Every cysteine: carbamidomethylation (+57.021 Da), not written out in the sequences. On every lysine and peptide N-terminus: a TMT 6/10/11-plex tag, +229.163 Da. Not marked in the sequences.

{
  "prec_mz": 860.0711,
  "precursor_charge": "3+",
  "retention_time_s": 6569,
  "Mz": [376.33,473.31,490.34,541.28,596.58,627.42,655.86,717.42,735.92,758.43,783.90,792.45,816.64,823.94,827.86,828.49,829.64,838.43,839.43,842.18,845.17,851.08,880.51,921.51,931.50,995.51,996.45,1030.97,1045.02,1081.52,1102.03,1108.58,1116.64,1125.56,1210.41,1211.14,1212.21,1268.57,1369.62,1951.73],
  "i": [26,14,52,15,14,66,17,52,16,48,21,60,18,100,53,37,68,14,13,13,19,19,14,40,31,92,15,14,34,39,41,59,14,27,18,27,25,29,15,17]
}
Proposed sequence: VCLDYDLCTQCYMHNK [99%]
Modifications: only the fixed ones | Share of listed intensity explained: 69% | Bonds covered: 13 of 15 | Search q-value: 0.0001 | Species: Homo sapiens | Order taken from the database: C2-D4
Peak identities: {"376.33": "y1", "473.31": "y2-17", "490.34": "y2", "541.28": "y6(2+)", "627.42": "y3", "655.86": "y8(2+)", "717.42": "b4", "735.92": "y9(2+)", "758.43": "y4", "792.45": "y10(2+)", "829.64": "b11(2+)", "880.51": "b5", "921.51": "y5", "931.50": "y12(2+)", "995.51": "b6", "996.45": "b6 isotope", "1045.02": "b14(2+)", "1081.52": "y6", "1102.03": "b15(2+)", "1108.58": "b7", "1116.64": "y15-18(2+)", "1125.56": "y15(2+)", "1268.57": "b8", "1369.62": "b9", "1951.73": "b13"}

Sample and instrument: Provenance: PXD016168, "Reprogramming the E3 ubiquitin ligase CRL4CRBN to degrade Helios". Taxon: Homo sapiens. Experimental condition: run type: fraction series; strain: Jurkat; material: cells; health: T-cell acute lymphoblastic leukemia cell line; time: 4 hours; tmt channels: vehicle (DMSO) x3, ALV1 1 µM, ALV2 1 µM; fraction: 3. The digesting enzyme was trypsin. Acquisition: CID on Orbitrap Fusion Lumos. Low-resolution MS/MS; allow 0.5 m/z on fragment masses.